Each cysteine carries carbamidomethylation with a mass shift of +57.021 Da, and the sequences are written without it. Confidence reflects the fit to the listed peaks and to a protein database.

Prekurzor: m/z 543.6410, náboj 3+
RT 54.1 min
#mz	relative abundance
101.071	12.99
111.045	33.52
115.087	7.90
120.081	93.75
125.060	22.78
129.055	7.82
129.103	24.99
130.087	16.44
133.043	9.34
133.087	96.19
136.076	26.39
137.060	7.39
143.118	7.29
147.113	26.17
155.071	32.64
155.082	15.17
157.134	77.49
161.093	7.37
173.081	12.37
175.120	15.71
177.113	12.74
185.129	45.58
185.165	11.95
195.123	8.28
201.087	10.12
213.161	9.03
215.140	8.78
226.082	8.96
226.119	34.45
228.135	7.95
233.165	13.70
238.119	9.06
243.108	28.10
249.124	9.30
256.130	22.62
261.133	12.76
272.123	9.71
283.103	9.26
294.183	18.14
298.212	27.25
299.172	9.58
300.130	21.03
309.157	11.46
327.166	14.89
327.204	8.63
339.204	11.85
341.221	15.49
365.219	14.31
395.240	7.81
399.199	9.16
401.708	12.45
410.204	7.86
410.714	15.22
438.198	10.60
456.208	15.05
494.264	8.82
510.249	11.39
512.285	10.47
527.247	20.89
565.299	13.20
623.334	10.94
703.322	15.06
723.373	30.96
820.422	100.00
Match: AIIVNQGIPGTAEAFK
Confidence: 0.99
Formula: C74H121N19O22 | Share of listed intensity explained: 53% | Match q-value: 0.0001 | Precursor neutral mass: 1627.901 Da | Order not fixed by the main ion series: A1-I2, V4-I8, G10-T11
Interpreted peaks: imm. Q 101.071, imm. F 120.081, y1-H2O 129.103, y1-NH3 130.087, y1 147.113, a2 157.134, b2 185.129, int. PGT-H2O 238.119, int. PGT 256.130, int. AEA 272.123, y2 294.183, b3 298.212, int. QGI 299.172, int. NQG 300.130, int. PGTA 327.166, int. IVN 327.204, y3 365.219, int. VNQG 399.199, y8-H2O++ 401.708, y8++ 410.714, int. PGTAE 456.208, y4 494.264, int. PGTAEA 527.247, y5 565.299, y7 723.373, y8 820.422

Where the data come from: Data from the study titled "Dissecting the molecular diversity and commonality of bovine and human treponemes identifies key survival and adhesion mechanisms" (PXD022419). Experimental condition: organism: Treponema sp. T19; material: cell pellet. The proteins had been digested by trypsin. MS instrument: Q Exactive.